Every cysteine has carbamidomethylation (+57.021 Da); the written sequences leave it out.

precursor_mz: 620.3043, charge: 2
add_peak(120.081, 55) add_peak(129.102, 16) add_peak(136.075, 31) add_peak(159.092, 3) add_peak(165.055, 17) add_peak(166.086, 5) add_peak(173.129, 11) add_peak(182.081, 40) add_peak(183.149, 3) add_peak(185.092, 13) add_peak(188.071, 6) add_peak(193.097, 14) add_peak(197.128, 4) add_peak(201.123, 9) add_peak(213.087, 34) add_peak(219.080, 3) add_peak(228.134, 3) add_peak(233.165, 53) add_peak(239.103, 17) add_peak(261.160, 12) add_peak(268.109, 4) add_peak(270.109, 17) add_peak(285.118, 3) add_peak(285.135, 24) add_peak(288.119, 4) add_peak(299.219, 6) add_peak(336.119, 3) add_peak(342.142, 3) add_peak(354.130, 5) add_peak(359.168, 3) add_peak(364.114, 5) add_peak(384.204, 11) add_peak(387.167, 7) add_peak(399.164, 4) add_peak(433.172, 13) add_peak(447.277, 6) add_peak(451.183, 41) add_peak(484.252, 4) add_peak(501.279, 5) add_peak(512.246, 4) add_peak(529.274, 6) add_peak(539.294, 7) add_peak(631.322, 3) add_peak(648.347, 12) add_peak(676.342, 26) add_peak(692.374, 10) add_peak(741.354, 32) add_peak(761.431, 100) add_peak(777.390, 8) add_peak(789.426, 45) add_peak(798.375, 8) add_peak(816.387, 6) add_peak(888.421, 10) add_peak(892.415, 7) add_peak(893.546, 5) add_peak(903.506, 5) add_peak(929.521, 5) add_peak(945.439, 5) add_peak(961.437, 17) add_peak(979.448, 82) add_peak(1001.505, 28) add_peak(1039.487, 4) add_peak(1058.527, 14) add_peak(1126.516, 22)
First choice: LFSDRGLPDGY [firm]
Calculated mass: 1238.5932 Da
Backbone bonds with an ion: 9 of 10
Protein's organism: Caenorhabditis elegans
Precursor neutral mass: 1238.594 Da
Stretches of unproven order: R5-G6
Identified fragments: 120.081 (F immonium); 136.075 (Y immonium); 182.081 (y1+); 185.092 (int. PD-CO); 213.087 (int. PD); 233.165 (a2+); 239.103 (y2+); 261.160 (b2+); 270.109 (int. PDG); 336.119 (y3-H2O+); 354.130 (y3+); 359.168 (int. SDR); 433.172 (y4-H2O+); 451.183 (y4+); 648.347 (a6+); 676.342 (b6+); 761.431 (a7+); 777.390 (y7+); 789.426 (b7+); 892.415 (y8+); 961.437 (y9-H2O+); 979.448 (y9+); 1001.505 (b9+); 1058.527 (b10+); 1126.516 (y10+)

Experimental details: organism=Caenorhabditis elegans. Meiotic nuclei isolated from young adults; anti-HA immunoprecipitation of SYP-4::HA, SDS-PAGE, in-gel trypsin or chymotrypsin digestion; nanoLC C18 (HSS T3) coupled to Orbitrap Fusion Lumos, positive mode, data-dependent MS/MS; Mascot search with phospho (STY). Conditions of this sample: strain: syp-4::ha(ie29); gfp::cosa-1(meIs8); genotype: HA-tagged SYP-4, GFP-tagged COSA-1; material: meiotic nuclei from germline; time: young adult (48 hours after L1); medium: peptone-enriched nematode growth medium with E. coli OP50; treatment: bait: anti-HA antibody (SYP-4::HA); extract: anti-HA immunoprecipitation, in-gel digestion. The protease here was chymotrypsin.